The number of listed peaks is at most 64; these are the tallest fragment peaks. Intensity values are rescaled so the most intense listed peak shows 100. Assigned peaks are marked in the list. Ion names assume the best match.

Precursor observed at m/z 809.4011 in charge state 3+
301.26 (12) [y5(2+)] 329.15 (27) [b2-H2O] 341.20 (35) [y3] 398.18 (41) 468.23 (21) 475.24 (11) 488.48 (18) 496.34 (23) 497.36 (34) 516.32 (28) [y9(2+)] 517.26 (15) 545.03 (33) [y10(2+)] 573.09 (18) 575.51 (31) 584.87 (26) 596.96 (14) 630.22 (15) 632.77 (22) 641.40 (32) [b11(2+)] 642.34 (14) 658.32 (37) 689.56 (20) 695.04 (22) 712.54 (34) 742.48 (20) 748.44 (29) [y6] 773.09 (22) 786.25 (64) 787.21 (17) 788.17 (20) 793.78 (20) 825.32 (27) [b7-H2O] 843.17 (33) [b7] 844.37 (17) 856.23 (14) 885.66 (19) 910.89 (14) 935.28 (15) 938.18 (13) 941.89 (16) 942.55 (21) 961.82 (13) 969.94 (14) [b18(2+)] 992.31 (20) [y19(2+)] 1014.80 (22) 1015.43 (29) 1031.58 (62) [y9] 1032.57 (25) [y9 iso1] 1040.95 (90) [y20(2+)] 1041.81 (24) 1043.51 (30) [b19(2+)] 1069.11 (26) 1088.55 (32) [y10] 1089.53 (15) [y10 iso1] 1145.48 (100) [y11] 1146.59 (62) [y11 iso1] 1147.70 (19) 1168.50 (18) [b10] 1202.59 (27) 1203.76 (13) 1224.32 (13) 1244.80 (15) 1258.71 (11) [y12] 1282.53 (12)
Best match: E[Carbamidomethyl]C[Carbamidomethyl]PPC[Carbamidomethyl]AAPDLLGGPSVFIFPPK [less likely] / [Carbamidomethyl]-EC[Carbamidomethyl]PPC[Carbamidomethyl]AAPDLLGGPSVFIFPPK [less likely] / EC[Carbamidomethyl]PPC[Carbamidomethyl]AAPD[Carbamidomethyl]LLGGPSVFIFPPK [less likely]

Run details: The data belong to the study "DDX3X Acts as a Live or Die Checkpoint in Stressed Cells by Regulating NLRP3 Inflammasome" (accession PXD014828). Species of origin: Mus musculus. Recorded for this sample: material: bone marrow-derived macrophages; extract: antibody immunoprecipitate, in-gel trypsin/LysC digest. Protein digestion was performed with trypsin. MS/MS acquired on Q Exactive. MS2 resolution: low (0.5 m/z tolerance).